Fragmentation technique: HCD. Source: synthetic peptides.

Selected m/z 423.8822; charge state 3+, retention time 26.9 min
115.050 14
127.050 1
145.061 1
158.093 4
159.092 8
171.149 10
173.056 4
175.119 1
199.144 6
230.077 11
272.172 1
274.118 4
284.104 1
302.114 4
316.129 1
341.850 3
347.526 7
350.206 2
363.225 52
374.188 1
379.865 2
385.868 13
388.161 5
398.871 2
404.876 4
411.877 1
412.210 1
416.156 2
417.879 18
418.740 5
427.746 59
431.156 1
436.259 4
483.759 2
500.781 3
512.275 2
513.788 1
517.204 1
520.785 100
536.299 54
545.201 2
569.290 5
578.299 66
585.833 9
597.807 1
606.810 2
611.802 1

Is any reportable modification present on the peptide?
No, none to report.

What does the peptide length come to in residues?
Its length is 11 residues.

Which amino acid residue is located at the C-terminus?
R, arginine.

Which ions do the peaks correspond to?
- y8(2+), 520.79
- y9(2+), 578.30
- y7(2+), 427.75
- y6(2+), 363.23
- precursor-H2O(3+), 417.88
- b2, 115.05
- y9(3+), 385.87
- b3, 230.08
- immonium W, 159.09
- y8(3+), 347.53
- a4, 388.16
- y9-H2O(2+), 569.29
- y7-H2O(2+), 418.74
- internal DW-CO, 274.12
- y10(3+), 404.88
- internal DW, 302.11
- y1-NH3, 158.09
- internal GD, 173.06
- b5, 545.20
- y10(2+), 606.81
- b4, 416.16
- y8-NH3(2+), 512.28
- internal GD-CO, 145.06
- a5, 517.20
- y1, 175.12
- internal WE, 316.13
- y10-H2O(2+), 597.81
- internal DWE, 431.16
- y2, 272.17

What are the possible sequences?
GGDWEPSRIPR [confident]